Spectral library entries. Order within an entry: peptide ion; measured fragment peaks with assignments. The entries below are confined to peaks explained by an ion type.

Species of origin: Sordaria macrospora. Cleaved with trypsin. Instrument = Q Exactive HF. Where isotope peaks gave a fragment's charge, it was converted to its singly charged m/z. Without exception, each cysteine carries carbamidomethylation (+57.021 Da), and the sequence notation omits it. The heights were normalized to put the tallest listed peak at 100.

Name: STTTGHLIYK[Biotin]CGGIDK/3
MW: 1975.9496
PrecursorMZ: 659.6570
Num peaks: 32
136.076 60 immonium Y
147.113 62 y1
161.093 80 a2
167.093 13 int. GH-CO
171.077 42 b2-H2O
185.093 20 int. TT-H2O
189.087 56 b2
195.088 21 int. GH
203.104 6 int. TT
228.136 7 int. GGI
244.130 19 y2-H2O
251.151 14 int. HL
262.140 70 y2
272.126 22 b3-H2O
275.082 18 int. CGG
286.139 8 int. GID
308.173 16 int. GHL
375.226 7 y3
388.167 7 int. CGGI
397.184 21 int. TTGH
409.220 14 int. TGHL
432.247 15 y4
489.267 62 y5
518.245 6 int. YK[Biotin]
632.276 6 y6-NH3
649.299 100 y6
670.356 5 a7
698.350 22 b7
811.435 14 b8
1003.464 28 y7
1166.538 40 y8
1279.613 22 y9
Confidence: 0.90